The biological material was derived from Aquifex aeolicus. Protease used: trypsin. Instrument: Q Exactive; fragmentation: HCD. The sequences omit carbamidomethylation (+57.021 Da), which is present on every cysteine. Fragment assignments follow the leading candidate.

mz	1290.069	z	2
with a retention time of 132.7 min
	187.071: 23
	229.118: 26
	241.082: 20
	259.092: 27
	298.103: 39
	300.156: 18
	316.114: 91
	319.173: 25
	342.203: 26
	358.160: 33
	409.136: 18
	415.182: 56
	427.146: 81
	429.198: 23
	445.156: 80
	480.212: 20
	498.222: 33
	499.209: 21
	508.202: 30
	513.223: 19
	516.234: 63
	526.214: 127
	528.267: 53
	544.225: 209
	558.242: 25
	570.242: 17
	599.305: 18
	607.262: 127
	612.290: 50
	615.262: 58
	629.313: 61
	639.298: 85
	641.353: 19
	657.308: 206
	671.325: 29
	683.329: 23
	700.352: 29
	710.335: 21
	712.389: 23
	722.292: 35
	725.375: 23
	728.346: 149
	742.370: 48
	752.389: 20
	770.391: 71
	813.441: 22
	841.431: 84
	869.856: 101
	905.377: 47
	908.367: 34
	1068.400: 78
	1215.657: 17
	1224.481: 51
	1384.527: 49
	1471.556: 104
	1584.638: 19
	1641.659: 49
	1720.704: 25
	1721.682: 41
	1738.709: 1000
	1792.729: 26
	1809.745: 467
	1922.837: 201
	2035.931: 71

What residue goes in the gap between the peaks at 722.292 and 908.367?
The gap is 186.075, which matches tryptophan (W), residue mass 186.079.

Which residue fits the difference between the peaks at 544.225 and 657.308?
Observed difference: 113.083. Matching residue: leucine or isoleucine (L/I). Residue mass: 113.084.

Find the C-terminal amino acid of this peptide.
R, that is, arginine.

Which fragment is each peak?
319.173 y(3) +SGR
607.262 y(5) +CQ
722.292 y(6) +D
908.367 y(7) +W
1068.400 y(8) +C
1224.481 y(10) +GV
1384.527 y(11) +C
1471.556 y(12) +S
1584.638 y(13) +L
1641.659 y(14) +G
1738.709 y(15) +P
869.856 y(15)(2+)
1809.745 y(16) +A
905.377 y(16)(2+)
1922.837 y(17) +I
2035.931 y(18) +I
187.071 b(2) +EG
316.114 b(3) +E
445.156 b(4) +E
544.225 b(5) +V
657.308 b(6) +I
770.391 b(7) +I
841.431 b(8) +A
1720.704 y(15)-18
1721.682 y(15)-17
1792.729 y(16)-17
298.103 b(3)-18
427.146 b(4)-18
526.214 b(5)-18
639.298 b(6)-18
752.389 b(7)-18
516.234 a(5)
629.313 a(6)
813.441 a(8)
229.118 internal EV
241.082 internal EE-18
259.092 internal EE
342.203 internal EVI
358.160 internal EEV
415.182 internal GEEV

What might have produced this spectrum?
EGEEVIIAPGLSCGVCWDCQSGR
Chance of being right: 0.99

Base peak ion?
The ion at m/z 1738.709 is y(15), corresponding to the last 15 residues (PGLSCGVCWDCQSGR), charge 1+.

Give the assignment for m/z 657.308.
m/z 657.308 is due to b(6), that is, the first 6 residues (EGEEVI), charge 1+.

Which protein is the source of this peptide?
Alcohol dehydrogenase (adh1, O67374), residues 82 to 104.

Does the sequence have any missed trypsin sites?
There are none.